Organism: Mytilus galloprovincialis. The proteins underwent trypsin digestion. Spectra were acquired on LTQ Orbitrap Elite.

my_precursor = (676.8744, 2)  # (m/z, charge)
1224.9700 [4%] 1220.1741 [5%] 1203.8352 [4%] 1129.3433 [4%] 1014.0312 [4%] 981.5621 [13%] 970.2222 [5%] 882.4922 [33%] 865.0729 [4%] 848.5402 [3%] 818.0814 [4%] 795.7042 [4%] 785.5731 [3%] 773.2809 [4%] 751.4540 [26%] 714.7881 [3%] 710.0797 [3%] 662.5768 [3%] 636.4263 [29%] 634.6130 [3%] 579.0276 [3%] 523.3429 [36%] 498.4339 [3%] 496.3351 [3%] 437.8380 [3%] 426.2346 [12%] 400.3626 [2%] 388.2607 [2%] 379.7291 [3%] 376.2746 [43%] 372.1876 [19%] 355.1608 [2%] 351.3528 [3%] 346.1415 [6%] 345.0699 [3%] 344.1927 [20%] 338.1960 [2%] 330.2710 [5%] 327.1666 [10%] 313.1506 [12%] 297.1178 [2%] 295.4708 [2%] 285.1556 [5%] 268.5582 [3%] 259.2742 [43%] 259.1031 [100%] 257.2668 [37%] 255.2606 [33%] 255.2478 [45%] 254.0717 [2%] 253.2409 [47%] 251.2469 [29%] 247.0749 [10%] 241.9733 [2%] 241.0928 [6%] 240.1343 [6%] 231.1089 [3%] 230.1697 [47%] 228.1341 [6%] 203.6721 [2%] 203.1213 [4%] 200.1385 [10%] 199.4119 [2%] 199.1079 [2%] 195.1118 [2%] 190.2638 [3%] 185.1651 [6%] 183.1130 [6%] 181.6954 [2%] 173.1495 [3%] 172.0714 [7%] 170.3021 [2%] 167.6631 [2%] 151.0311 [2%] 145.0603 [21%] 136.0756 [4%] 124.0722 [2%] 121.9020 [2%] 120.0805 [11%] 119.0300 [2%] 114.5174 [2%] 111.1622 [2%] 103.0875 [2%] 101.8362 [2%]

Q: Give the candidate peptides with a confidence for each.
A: SGNLVMDLFK(tmt)
Certainty: confident

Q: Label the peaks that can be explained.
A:
- 376.2746: y1
- 523.3429: y2
- 636.4263: y3
- 751.4540: y4
- 882.4922: y5
- 981.5621: y6
- 145.0603: b2
- 259.1031: b3
- 372.1876: b4
- 241.0928: b3-H2O
- 355.1608: b4-NH3
- 231.1089: a3
- 344.1927: a4
- 285.1556: internal GNL
- 346.1415: internal VMD
- 120.0805: imm F
- 230.1697: whole tag

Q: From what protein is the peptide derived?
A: Granulins domain-containing protein (MGAL_10B073416, A0A8B6EV71), residues 189 to 198; number of other genes with the same peptide: 1.

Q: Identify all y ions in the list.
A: y1, y2, y3, y4, y5 and y6.

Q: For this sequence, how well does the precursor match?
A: The computed m/z is 676.8759; the error is therefore -2.2 ppm.